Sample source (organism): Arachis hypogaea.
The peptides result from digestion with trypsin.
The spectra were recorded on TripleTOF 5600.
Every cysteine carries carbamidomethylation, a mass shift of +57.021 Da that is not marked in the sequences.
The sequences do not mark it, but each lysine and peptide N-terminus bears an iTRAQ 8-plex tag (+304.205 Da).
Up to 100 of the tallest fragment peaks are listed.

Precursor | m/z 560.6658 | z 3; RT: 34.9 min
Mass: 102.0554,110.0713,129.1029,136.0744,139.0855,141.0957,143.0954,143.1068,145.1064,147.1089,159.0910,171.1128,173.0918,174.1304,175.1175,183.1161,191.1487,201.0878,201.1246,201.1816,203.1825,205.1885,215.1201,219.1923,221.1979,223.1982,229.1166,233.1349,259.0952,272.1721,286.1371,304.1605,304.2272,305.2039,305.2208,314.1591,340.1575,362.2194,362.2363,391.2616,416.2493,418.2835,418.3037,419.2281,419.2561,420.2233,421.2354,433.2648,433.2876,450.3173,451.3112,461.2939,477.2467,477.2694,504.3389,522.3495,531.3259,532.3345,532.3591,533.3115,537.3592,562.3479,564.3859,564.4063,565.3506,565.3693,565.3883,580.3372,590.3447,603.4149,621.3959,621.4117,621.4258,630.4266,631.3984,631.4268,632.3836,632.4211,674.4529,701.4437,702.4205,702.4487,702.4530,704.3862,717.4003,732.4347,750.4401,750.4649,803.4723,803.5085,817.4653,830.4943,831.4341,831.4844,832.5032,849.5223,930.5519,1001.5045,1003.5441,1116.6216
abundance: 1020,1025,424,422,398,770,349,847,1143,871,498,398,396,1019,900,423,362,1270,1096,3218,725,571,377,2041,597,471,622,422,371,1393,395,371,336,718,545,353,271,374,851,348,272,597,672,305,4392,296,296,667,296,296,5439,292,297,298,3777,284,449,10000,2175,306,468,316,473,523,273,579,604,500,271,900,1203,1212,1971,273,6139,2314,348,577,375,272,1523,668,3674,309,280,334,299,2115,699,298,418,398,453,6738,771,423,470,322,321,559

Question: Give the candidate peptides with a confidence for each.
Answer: GGLVAEVEGLK, probability 0.99

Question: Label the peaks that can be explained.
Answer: b3 = 532.3345; b6 = 831.4844; b4 = 631.3984; y1 = 451.3112; b2 = 419.2561; a3 = 504.3389; y4 = 750.4649; y3 = 621.4258; internal-AE = 201.0878; internal-EV-CO = 201.1246; immonium E = 102.0554; y3-H2O = 603.4149; b1 = 362.2363; y5-NH3 = 832.5032; b5 = 702.4487; internal-EV = 229.1166; b9 = 1116.6216; y2 = 564.4063; b7 = 930.5519; y5 = 849.5223; internal-GL = 171.1128; internal-AE-CO = 173.0918; internal-VEG = 286.1371; a5 = 674.4529; a2 = 391.2616; y4-H2O = 732.4347; y5-H2O^2 = 416.2493

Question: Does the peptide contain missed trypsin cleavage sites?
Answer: The peptide contains none.

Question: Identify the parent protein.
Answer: Small ribosomal subunit protein bS1c (Ahy_B04g070038, A0A444ZEA1), residues 222 to 232 (not unique: other genes encoding it, 1).

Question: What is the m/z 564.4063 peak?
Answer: You are looking at y2 at m/z 564.4063, which corresponds to the last 2 residues (LK), charge 1+.

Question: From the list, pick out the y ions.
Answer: y1, y2, y3, y4 and y5.